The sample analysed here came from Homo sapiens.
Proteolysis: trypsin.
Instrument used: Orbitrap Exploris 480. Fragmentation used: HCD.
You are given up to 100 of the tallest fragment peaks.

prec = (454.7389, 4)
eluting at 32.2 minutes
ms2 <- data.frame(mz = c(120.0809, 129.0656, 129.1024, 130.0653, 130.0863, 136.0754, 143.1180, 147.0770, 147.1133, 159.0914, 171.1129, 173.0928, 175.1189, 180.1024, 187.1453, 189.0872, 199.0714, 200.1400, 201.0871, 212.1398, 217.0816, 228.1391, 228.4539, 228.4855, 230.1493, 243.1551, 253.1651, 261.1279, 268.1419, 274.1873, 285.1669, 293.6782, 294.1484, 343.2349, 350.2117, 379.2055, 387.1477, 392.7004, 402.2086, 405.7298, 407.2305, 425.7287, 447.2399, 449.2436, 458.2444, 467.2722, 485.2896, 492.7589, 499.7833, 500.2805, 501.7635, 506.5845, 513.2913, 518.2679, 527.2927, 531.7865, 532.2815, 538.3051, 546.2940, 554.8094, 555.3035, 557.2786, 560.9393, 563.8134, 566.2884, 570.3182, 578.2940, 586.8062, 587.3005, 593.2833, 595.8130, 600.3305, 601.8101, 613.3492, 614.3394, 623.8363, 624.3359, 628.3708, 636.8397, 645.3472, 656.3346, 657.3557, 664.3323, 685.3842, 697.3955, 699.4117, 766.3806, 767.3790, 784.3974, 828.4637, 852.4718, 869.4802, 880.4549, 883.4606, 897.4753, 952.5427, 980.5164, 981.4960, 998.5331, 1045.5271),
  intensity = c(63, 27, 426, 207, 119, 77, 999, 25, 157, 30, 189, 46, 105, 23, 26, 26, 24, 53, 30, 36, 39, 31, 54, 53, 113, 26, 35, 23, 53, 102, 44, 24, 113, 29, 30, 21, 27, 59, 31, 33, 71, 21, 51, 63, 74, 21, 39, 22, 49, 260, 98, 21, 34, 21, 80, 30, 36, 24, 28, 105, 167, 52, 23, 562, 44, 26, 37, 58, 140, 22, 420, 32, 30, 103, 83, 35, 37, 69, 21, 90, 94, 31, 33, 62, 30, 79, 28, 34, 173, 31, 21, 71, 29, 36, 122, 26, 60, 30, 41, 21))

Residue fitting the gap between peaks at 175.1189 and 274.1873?
Spacing 99.0684 -> valine (V), residue mass 99.0684.

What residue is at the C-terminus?
Arginine, R.

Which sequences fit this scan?
IRGWTAESSEAKPEVR
Assignment confidence: 99%

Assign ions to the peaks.
y4+ at 500.28 | y8-H2O+ at 897.48 | y1+ at 175.12 | y2+ at 274.19 | y9++ at 501.76 | b5+ at 614.34 | y6+ at 699.41 | y8++ at 458.24 | y5+ at 628.37 | y8-H2O++ at 449.24 | b6+ at 685.38 | y10-H2O++ at 557.28 | y10++ at 566.29 | b2-NH3+ at 253.17 | b4+ at 513.29 | y7-H2O++ at 405.73 | y7+ at 828.46 | W immonium at 159.09 | y6++ at 350.21 | y11++ at 601.81 | y9-H2O++ at 492.76 | y11-NH3++ at 593.28

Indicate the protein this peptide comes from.
Uncharacterized protein KIAA1671 (KIAA1671, Q9BY89), residues 483 to 498.

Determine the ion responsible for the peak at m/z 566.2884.
That's y10++ at m/z 566.2884, in other words the last 10 residues (ESSEAKPEVR), charge 2+.

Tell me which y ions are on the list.
y1, y2, y4, y5, y6, y7, y8, y9, y10 and y11.